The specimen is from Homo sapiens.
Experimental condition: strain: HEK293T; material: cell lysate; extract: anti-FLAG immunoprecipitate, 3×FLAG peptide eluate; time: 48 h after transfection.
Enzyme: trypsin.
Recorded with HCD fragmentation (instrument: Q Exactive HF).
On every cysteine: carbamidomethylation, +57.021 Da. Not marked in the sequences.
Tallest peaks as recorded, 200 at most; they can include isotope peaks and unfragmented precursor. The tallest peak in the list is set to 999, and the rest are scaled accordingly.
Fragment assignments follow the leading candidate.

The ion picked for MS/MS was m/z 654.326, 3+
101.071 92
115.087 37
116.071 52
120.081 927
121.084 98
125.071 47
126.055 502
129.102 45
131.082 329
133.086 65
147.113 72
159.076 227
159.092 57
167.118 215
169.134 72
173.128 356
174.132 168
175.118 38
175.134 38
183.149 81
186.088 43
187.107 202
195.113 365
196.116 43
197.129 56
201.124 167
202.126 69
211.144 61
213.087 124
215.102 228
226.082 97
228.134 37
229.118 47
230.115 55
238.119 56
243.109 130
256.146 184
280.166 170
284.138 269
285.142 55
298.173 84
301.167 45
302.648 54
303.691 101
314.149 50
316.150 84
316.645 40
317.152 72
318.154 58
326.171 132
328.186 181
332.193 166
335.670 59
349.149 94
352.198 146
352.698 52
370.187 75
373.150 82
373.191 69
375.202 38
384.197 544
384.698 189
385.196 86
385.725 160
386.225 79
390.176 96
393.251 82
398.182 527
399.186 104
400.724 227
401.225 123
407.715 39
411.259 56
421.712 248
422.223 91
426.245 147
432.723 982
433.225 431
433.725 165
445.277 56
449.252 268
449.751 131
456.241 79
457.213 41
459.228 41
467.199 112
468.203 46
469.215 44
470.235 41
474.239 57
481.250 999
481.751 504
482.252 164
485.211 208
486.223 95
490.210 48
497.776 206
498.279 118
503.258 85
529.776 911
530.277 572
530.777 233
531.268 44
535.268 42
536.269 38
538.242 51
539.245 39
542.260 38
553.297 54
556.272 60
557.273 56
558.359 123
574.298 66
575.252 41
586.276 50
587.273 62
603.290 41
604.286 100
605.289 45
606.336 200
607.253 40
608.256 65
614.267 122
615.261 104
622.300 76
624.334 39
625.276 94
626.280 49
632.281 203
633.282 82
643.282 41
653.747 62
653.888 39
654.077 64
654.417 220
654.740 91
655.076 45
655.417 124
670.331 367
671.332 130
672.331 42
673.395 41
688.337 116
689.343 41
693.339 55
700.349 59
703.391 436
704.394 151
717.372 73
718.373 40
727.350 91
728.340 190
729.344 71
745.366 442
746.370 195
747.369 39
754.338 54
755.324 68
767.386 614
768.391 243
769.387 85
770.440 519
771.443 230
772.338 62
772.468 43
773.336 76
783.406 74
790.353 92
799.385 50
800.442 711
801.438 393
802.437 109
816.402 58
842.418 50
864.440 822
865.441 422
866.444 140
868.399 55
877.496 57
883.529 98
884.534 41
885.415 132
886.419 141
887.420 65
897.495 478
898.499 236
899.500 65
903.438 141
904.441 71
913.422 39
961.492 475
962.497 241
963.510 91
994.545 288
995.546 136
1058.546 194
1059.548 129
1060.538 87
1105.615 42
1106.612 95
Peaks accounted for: imm(F) 120.081; imm(F) iso1 121.084; a2 131.082; b2 159.076; imm(W) 159.092; internal-PP-CO 167.118; y1 175.118; internal-LP-CO 183.149; internal-PP 195.113; internal-PP iso1 196.116; internal-LP 211.144; a3 228.134; b3-H2O 238.119; internal-PW-CO 256.146; internal-PW 284.138; internal-PW iso1 285.142; y6++ 335.670; internal-NSF 349.149; y7-CH4SO++ 352.198; y7-CH4SO++ iso1 352.698; y7++ 384.197; y7++ iso1 384.698; y7++ iso2 385.196; internal-PWN 398.182; internal-PWN iso1 399.186; y8-CH4SO++ 400.724; y8-CH4SO++ iso1 401.225; y4 426.245; y8++ 432.723; y8++ iso1 433.225; y8++ iso2 433.725; y9-CH4SO++ 449.252; y9-CH4SO++ iso1 449.751; y9++ 481.250; y9++ iso1 481.751; y9++ iso2 482.252; internal-PWNS 485.211; y10-CH4SO++ 497.776; y10-CH4SO++ iso1 498.279; y10++ 529.776; y10++ iso1 530.277; y10++ iso2 530.777; b5-H2O 538.242; y6-CH4SO 606.336; b6-H2O 625.276; b6-H2O iso1 626.280; internal-PWNSF 632.281; internal-PWNSF iso1 633.282; b6 643.282; y6 670.331; y6 iso1 671.332; y6 iso2 672.331; y7-CH4SO 703.391; y7-CH4SO iso1 704.394; internal-PWNSFL 745.366; internal-PWNSFL iso1 746.370; internal-PWNSFL iso2 747.369; y7 767.386; y7 iso1 768.391; b7-H2O 772.338; b7 790.353; y8-CH4SO 800.442; y8 864.440; y8 iso1 865.441; y8 iso2 866.444; y9-CH4SO 897.495; y9-CH4SO iso1 898.499; y9-CH4SO iso2 899.500; b8 903.438; b8 iso1 904.441; y9 961.492; y9 iso1 962.497; y10-CH4SO 994.545; y10-CH4SO iso1 995.546; y10 1058.546; y10 iso1 1059.548
Candidates, best first:
- SAPWNSFLPPPPPM[+15.9949]PGPR: 90%
Cleavages seen: 10 of 17
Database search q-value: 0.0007
Source protein: Survival motor neuron protein (SMN1, Q16637)
Position in protein: 187-204
Organism: Homo sapiens
Precursor neutral mass: 1959.956 Da
Residues whose order the peaks leave open: S1-A2, P3-S6, P13-M14, P15-P17